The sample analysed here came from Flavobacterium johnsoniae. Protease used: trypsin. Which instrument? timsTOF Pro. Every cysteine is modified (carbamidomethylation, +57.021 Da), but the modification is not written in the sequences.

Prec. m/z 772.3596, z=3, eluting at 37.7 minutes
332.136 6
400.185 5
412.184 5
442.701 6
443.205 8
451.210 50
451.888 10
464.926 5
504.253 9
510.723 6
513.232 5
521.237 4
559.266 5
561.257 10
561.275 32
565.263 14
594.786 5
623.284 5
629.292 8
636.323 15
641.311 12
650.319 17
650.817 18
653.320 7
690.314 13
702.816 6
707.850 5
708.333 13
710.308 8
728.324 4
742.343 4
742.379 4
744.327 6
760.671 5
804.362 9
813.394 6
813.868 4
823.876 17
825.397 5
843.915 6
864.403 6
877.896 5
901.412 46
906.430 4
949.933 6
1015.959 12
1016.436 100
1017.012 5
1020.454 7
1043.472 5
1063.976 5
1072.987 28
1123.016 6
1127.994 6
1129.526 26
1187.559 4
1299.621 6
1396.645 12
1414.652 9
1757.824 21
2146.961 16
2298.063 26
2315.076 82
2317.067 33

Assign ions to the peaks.
y5: 504.253
y6: 561.275
y7: 690.314
y8: 804.362
y9: 901.412
y9^2: 451.210
y10: 1016.436
y11: 1129.526
y11^2: 565.263
y13^2: 629.292
y17: 1757.824
y20^2: 1015.959
y21^2: 1072.987
b4: 400.185
b13: 1299.621
b13^2: 650.319
b14: 1414.652
b16^2: 813.394
b17^2: 877.896
b18^2: 906.430
y9-17^2: 442.701
y16-18^2: 813.868
y19-17^2: 949.933
y21-18^2: 1063.976
b7-18: 653.320
b10-17^2: 521.237
b13-18^2: 641.311
b14-18: 1396.645
prec: 2315.076
b13^2+i: 650.817

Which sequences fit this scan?
AVNDGTISHYGAIDPNEGGNTGR
Conf.: very high

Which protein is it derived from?
TonB-dependent receptor (Fjoh_3901, A5FD15), residues 314 to 336.

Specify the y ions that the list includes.
y5, y6, y7, y8, y9, y10, y11, y13, y17, y20 and y21.